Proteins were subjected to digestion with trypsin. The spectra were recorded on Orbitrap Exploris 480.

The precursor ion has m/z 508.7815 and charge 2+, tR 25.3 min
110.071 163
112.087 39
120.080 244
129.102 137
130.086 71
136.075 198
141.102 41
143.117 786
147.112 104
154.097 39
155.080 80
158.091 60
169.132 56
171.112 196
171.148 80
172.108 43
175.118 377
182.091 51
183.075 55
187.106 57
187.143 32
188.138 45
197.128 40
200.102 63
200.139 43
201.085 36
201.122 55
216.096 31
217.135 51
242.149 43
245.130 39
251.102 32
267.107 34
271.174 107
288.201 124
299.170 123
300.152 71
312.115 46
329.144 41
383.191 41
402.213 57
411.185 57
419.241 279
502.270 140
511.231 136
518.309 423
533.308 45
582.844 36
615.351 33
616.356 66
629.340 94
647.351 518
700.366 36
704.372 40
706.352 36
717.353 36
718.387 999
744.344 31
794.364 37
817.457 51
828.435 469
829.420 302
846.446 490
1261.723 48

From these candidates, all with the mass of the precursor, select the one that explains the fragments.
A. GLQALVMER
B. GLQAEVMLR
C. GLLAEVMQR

Best fit: B
Count the b and y ions that match: 6 for A, 9 for B and 3 for C.

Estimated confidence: 99%
Ions assigned:
175.118 y1
288.201 y2
419.241 y3
518.309 y4
647.351 y5
718.387 y6
846.446 y7
171.112 b2
299.170 b3
158.091 y1-NH3
402.213 y3-NH3
629.340 y5-H2O
828.435 y7-H2O
829.420 y7-NH3
143.117 a2
271.174 a3
172.108 internal QA-CO
183.075 internal AE-H2O
200.102 internal QA
201.085 internal AE
217.135 internal ML-CO
242.149 internal LQ
245.130 internal ML
300.152 internal AEV
329.144 internal QAE
112.087 imm(R-NH3)